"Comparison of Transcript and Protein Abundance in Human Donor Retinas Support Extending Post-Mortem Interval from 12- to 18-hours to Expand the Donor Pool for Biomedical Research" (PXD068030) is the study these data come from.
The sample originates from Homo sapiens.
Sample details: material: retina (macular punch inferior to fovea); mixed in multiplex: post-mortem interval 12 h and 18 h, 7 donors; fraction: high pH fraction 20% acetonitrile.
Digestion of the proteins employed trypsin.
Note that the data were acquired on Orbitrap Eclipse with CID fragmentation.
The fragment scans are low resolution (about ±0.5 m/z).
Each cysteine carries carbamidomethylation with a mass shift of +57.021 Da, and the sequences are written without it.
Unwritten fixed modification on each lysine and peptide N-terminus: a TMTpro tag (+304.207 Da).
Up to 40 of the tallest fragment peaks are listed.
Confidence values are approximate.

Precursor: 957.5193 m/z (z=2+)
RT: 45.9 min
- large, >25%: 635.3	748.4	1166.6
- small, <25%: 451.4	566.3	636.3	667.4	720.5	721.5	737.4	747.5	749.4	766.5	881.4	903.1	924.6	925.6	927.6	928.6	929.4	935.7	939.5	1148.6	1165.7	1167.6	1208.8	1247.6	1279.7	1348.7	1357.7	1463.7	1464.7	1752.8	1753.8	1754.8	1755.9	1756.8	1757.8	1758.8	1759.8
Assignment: SNEIPSTDVTDK - firm, 99%
Modifications: only the fixed ones
Monoisotopic mass: 1913.0239 Da
Precursor mass error: +0.1 ppm
Share of listed intensity explained: 66%
Bonds covered: 7 of 11
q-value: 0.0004
Observed mass: 1913.024 Da
Fragment annotation: {"y1": 451.4, "y2": 566.3, "b3": 635.3, "b3 M+1": 636.3, "y3": 667.4, "a4": 720.5, "b4": 748.4, "y4": 766.5, "y5": 881.4, "b8": 1148.6, "y8": 1166.6, "y8 M+1": 1167.6, "b9": 1247.6, "y9": 1279.7, "b10": 1348.7, "b11": 1463.7, "b11 M+1": 1464.7}